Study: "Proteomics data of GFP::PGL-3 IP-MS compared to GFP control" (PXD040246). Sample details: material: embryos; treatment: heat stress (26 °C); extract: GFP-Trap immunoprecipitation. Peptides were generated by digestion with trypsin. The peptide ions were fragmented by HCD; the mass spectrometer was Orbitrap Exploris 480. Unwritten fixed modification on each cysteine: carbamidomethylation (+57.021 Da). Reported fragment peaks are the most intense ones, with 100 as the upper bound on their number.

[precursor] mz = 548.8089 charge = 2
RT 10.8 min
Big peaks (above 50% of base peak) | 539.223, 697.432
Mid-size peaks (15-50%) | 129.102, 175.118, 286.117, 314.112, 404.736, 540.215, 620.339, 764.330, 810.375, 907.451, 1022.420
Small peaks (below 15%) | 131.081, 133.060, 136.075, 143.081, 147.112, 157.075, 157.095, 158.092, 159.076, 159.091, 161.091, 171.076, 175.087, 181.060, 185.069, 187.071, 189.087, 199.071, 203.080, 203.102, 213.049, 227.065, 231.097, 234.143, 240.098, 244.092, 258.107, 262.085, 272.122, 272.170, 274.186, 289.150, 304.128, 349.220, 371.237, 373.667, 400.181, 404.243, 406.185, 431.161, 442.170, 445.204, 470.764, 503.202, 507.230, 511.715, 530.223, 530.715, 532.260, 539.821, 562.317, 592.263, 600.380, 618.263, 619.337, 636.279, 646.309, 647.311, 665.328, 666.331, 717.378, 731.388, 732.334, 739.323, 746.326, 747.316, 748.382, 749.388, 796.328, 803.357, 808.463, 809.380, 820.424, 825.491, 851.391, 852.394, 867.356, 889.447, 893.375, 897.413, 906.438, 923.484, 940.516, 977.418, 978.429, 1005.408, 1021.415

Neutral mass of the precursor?
1095.603 Da. Working: subtract the proton mass 1.00728 from the m/z, then multiply by 2.

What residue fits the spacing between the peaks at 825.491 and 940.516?
They sit 115.025 apart, and that matches aspartate (D) (residue mass 115.027).

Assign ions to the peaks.
* 175.118 = y1 +R
* 274.186 = y2 +V
* 371.237 = y3 +P
* 600.380 = y5 +TK
* 697.432 = y6 +P
* 349.220 = y6++
* 825.491 = y7 +Q
* 940.516 = y8 +D
* 470.764 = y8++
* 157.095 = b2 +GV
* 272.122 = b3 +D
* 400.181 = b4 +Q
* 158.092 = y1-NH3
* 808.463 = y7-NH3
* 404.243 = y7-H2O++
* 404.736 = y7-NH3++
* 923.484 = y8-NH3
* 129.102 = a2

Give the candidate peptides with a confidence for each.
GVDQPTKPVR
Estimated confidence: firm, 99%